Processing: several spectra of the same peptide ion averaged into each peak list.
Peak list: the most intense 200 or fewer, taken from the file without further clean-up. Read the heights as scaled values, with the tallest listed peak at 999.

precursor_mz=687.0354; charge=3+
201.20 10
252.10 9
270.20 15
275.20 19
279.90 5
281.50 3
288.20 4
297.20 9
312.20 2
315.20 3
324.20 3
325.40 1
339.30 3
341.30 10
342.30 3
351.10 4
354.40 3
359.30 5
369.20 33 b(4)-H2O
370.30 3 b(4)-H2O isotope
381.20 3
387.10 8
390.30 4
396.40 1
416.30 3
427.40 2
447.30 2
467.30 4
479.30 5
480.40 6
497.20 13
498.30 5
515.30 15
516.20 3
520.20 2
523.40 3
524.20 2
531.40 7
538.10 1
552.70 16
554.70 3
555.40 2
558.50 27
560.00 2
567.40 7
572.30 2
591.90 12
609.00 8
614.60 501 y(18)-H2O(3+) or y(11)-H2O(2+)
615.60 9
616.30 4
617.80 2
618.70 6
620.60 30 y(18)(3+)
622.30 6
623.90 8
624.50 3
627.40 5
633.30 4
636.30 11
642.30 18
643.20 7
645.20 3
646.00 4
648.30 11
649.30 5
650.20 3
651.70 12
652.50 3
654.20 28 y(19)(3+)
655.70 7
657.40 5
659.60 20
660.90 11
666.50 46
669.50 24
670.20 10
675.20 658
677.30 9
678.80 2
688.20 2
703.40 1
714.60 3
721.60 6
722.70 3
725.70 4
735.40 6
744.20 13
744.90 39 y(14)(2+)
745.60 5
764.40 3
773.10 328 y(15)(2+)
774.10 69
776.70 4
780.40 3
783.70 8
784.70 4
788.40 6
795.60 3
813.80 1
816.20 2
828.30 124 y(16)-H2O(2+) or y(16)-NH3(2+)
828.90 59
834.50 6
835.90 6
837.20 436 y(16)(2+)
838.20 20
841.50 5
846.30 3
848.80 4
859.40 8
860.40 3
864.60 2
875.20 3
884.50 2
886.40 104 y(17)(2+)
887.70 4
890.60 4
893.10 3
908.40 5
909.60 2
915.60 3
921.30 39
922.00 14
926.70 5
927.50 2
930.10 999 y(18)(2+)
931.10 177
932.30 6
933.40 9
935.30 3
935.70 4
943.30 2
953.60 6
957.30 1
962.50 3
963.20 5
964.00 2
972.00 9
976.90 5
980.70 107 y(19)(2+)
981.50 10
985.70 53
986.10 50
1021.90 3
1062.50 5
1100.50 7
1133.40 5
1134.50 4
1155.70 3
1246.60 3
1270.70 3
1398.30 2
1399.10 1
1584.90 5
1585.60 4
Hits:
#1 VTSVQGLGAIAEVLESDDKK: 0.90
Molecular formula: C88H151N23O33 | Calculated mass: 2058.0845 Da | Intensity explained: 59% | Bond coverage: 6 of 19 | Protein's organism: Schizosaccharomyces pombe

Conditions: Species: Schizosaccharomyces pombe. Fragment ions were generated by CID. Fragments were measured at unit resolution, so match them within 0.5 m/z.